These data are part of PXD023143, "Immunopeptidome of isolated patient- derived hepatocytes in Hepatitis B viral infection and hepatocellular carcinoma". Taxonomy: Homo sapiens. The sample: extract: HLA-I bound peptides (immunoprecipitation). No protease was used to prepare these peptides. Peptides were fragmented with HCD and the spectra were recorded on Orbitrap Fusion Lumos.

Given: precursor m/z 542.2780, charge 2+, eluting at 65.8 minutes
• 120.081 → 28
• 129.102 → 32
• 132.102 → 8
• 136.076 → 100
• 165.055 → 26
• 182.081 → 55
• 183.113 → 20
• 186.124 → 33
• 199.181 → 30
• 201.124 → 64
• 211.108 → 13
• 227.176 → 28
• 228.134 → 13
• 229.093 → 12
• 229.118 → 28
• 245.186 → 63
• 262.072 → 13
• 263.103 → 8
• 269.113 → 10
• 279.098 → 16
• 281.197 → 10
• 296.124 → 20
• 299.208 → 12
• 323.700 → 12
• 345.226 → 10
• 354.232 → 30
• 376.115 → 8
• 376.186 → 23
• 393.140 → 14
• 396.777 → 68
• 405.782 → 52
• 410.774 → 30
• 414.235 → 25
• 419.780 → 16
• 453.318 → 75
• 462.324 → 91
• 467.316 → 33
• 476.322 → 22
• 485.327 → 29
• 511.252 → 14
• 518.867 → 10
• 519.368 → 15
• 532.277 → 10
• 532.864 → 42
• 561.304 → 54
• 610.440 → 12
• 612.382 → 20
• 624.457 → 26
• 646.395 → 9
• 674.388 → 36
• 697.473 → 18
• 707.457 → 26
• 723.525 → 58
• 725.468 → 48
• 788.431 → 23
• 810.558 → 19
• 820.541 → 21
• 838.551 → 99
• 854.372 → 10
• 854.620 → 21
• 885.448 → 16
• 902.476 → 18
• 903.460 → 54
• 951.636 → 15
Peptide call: GKIDFLNNY
Conf.: very high
Next best: none close
PTMs: none
Elemental formula: C50H74N12O15
Monoisotopic mass: 1082.5397 Da
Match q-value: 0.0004
Source protein: Apolipoprotein B-100 (APOB, P04114)
Neutral mass: 1082.541 Da
Stretches of unproven order: G1-K2
Identified fragments: 120.081 -> immonium F, 136.076 -> immonium Y, 182.081 -> y1, 186.124 -> b2, 279.098 -> y2-NH3, 281.197 -> b3-H2O, 296.124 -> y2, 299.208 -> b3, 376.186 -> internal-IDF, 393.140 -> y3-NH3, 414.235 -> b4, 561.304 -> b5, 646.395 -> a6, 674.388 -> b6, 788.431 -> b7, 885.448 -> b8-NH3, 902.476 -> b8
Probably co-isolated: EVVRKILLL (2+), giving 132.102 -> y1, 229.118 -> b2, 245.186 -> y2, 612.382 -> b5, 725.468 -> b6, 838.551 -> b7, 854.620 -> y7, 951.636 -> b8